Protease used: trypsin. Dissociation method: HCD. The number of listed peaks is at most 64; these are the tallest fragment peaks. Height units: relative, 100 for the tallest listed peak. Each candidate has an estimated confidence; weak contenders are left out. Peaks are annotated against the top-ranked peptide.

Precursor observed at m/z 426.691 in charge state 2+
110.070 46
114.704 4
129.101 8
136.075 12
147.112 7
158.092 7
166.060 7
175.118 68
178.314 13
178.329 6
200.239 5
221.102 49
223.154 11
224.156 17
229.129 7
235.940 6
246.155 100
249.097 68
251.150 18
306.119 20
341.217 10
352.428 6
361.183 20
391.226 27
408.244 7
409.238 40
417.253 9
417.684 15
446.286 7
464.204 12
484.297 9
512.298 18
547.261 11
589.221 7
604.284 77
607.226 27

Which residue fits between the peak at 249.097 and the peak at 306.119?
A difference of 57.022 is observed; it matches glycine (G), residue mass 57.021.

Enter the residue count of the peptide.
It contains 7 residues.

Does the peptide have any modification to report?
Modified: yes (cyclisation to pyroglutamate on the N-terminus).

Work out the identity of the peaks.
{"175.118": "y1 +R", "246.155": "y2 +A", "361.183": "y3 +D", "547.261": "y4 +W", "604.284": "y5 +G", "249.097": "b2 +[-17.0265]-QH", "306.119": "b3 +G", "607.226": "b5 +WD", "158.092": "y1-NH3", "229.129": "y2-NH3", "589.221": "b5-H2O", "221.102": "a2", "417.684": "precursor-H2O++", "110.070": "imm. H"}

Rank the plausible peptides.
1) [-17.0265]-QHGWDAR - confident

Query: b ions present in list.
b2, b3 and b5.

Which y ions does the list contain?
y1, y2, y3, y4 and y5.

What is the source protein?
chitin deacetylase (RHTO0S_02e11606g, A0A061AP81, Rhodotorula toruloides), residues 288 to 294; it is shared, with other genes numbering 5.

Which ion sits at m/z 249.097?
m/z 249.097 represents b2, namely the first 2 residues (QH), charge 1+.